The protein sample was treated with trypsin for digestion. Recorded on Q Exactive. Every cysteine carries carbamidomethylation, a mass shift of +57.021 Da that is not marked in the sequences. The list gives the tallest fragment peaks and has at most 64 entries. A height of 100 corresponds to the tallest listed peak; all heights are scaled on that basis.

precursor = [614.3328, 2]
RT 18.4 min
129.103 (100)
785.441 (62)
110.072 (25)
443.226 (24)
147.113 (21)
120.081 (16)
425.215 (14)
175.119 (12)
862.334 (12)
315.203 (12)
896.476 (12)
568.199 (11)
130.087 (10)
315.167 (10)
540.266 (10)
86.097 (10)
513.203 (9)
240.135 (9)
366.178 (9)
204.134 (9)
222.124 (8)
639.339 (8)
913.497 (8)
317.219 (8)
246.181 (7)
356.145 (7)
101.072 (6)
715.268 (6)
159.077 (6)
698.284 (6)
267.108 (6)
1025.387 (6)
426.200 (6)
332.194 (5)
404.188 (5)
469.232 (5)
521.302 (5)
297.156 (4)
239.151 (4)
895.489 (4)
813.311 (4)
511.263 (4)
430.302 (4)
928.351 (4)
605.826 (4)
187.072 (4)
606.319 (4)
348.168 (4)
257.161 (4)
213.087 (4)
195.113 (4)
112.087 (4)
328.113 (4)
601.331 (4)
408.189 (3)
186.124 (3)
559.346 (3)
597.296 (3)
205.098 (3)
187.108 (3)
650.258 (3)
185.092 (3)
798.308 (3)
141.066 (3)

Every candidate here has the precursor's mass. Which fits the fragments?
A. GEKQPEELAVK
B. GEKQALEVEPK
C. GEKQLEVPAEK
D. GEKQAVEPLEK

Answer: A
Counting the matched b and y ions gives 11 for A, 7 for B, 7 for C and 7 for D.

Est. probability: 99%
What each peak is: [(86.097, "immonium L/I"), (101.072, "immonium Q"), (129.103, "y_1-H2O"), (130.087, "y_1-NH3"), (147.113, "y_1"), (159.077, "a_2"), (187.072, "b_2"), (246.181, "y_2"), (297.156, "b_3-H2O"), (315.167, "b_3"), (317.219, "y_3"), (356.145, "int PEE"), (425.215, "b_4-H2O"), (426.200, "b_4-NH3"), (430.302, "y_4"), (443.226, "b_4"), (469.232, "int PEEL"), (521.302, "y_9++"), (540.266, "int PEELA"), (559.346, "y_5"), (605.826, "precursor-NH3++"), (639.339, "int PEELAV"), (785.441, "y_7"), (895.489, "y_8-H2O"), (896.476, "y_8-NH3"), (913.497, "y_8")]